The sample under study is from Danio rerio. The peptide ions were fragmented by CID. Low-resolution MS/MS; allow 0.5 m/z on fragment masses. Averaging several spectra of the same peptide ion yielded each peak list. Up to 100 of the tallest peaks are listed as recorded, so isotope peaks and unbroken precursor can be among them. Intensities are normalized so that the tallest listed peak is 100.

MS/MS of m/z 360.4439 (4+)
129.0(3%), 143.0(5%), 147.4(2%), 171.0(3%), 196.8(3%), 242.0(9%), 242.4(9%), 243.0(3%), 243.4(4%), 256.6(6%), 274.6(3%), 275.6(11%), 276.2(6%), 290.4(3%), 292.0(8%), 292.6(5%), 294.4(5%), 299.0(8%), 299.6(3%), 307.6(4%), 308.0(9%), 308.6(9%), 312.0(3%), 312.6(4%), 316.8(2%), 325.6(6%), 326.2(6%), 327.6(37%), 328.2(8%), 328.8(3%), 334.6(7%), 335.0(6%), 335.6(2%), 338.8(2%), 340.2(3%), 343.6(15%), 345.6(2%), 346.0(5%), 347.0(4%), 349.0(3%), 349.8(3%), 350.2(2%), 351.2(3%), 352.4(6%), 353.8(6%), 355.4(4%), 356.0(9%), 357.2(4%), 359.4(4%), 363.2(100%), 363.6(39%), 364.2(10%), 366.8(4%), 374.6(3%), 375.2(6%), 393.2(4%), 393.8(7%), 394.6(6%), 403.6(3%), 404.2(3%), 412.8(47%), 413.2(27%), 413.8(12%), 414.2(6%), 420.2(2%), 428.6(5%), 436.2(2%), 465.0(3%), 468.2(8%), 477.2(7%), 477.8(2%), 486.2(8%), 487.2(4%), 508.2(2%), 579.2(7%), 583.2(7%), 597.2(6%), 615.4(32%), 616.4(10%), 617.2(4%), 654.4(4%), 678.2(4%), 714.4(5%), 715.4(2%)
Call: KLDEEVAAAHLDK
Chance of being right: 99%
Calculated mass: 1437.7464 Da; Explained intensity: 43%; Bond coverage: 7 of 12
Peaks accounted for:
mz,ion
375.2,y3
583.2,y5
292.0,y5++
654.4,y6
327.6,y6++
363.2,y7++
412.8,y8++
275.6,y8+++
242.0,b2
486.2,b4
615.4,b5
308.6,b5++
714.4,b6
616.4,b5 M+1
715.4,b6 M+1